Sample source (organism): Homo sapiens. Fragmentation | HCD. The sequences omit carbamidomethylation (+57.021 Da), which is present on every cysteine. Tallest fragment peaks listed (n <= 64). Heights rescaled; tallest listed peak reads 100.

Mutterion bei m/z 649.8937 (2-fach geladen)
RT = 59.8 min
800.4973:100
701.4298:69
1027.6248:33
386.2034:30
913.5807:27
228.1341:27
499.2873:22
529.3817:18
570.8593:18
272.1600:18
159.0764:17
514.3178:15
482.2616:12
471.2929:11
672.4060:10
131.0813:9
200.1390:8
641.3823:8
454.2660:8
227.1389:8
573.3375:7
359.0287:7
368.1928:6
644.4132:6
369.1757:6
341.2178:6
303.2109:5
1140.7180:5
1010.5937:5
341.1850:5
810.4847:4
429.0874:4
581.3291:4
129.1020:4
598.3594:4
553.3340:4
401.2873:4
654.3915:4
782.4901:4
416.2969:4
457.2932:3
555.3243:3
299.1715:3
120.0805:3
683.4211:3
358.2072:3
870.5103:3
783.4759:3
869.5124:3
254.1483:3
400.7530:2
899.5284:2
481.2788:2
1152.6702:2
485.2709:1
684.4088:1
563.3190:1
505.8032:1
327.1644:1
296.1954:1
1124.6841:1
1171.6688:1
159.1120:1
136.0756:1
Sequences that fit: {"SALNIVGDLLRK": 0.99}
Mods: none
Formula: C57H103N17O17
Precursor error: +0.8 ppm
Precursor neutral mass: 1297.773 Da
Peaks accounted for: 800.50 (y7), 701.43 (y6), 1027.62 (y9), 386.20 (b4), 913.58 (y8), 228.13 (LN internal), 499.29 (b5), 529.38 (y4), 570.86 (y10^2), 272.16 (b3), 159.08 (b2), 514.32 (y9^2), 482.26 (b5-17), 471.29 (a5), 131.08 (a2), 200.14 (LN-28 internal), 641.38 (parent-17^2), 368.19 (b4-18), 644.41 (y5), 369.18 (b4-17), 341.22 (LNI internal), 303.21 (y2), 1140.72 (y10), 1010.59 (y9-17), 581.33 (b6-17), 129.10 (y1-18), 598.36 (b6), 782.49 (y7-18), 416.30 (y3), 457.29 (y8^2), 299.17 (ALN internal), 683.42 (y6-18), 358.21 (a4), 783.48 (y7-17), 254.15 (b3-18), 400.75 (y7^2), 481.28 (b5-18), 1152.67 (b11), 684.41 (y6-17), 505.80 (y9-17^2), 1124.68 (a11)